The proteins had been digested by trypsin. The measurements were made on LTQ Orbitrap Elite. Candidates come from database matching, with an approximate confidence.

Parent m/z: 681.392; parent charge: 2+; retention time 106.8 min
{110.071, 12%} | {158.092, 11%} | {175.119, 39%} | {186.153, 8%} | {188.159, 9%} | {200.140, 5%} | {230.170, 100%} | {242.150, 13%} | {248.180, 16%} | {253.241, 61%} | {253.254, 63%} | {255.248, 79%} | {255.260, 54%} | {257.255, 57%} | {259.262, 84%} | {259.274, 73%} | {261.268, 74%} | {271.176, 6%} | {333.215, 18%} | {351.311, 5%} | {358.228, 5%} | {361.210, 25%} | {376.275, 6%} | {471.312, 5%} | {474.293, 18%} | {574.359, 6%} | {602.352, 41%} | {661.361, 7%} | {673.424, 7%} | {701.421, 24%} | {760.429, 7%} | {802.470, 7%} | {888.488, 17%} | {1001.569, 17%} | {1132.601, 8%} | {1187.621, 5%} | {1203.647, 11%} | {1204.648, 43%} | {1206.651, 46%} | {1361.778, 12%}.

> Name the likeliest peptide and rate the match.
(+229.16)-MLQVTSNALR (0.99)

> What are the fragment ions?
158.092 y1-NH3 | 175.119 y1 | 230.170 intact tag | 271.176 y2-NH3 | 333.215 a1 | 361.210 b1 | 474.293 b2 | 574.359 a3 | 602.352 b3 | 661.361 y6 | 673.424 a4 | 701.421 b4 | 760.429 y7 | 802.470 b5 | 888.488 y8 | 1001.569 y9 | 1361.778 prec

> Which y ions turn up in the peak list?
y1, y6, y7, y8 and y9.

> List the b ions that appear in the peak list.
b1, b2, b3, b4 and b5.

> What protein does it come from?
Optic atrophy protein 1 (MGAL_10B091414, A0A8B6EEU1), residues 190 to 199.